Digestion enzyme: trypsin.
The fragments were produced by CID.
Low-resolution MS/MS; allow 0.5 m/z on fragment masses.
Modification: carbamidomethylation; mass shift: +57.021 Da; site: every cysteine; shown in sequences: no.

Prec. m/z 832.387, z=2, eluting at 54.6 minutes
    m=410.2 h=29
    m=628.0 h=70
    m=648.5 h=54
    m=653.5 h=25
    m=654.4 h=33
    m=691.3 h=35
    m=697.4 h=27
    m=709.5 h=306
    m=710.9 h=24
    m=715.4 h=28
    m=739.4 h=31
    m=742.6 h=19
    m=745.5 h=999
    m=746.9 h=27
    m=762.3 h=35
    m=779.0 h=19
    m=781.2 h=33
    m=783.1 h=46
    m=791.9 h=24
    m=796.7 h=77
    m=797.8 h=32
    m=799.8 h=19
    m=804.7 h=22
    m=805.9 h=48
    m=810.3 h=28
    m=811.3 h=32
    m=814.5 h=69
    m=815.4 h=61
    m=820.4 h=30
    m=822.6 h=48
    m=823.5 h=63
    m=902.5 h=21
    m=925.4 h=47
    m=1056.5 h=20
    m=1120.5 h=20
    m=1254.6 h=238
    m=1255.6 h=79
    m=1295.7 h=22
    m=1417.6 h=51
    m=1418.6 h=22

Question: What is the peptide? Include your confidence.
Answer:
1. VFYPTMYATEAENK (0.99)

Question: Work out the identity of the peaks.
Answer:
  410.2 b3
  628.0 y11++
  691.3 y6
  709.5 y12++
  739.4 b6
  762.3 y7
  823.5 precursor-H2O++
  902.5 b7
  925.4 y8
  1254.6 y11
  1255.6 y11 isotope
  1417.6 y12
  1418.6 y12 isotope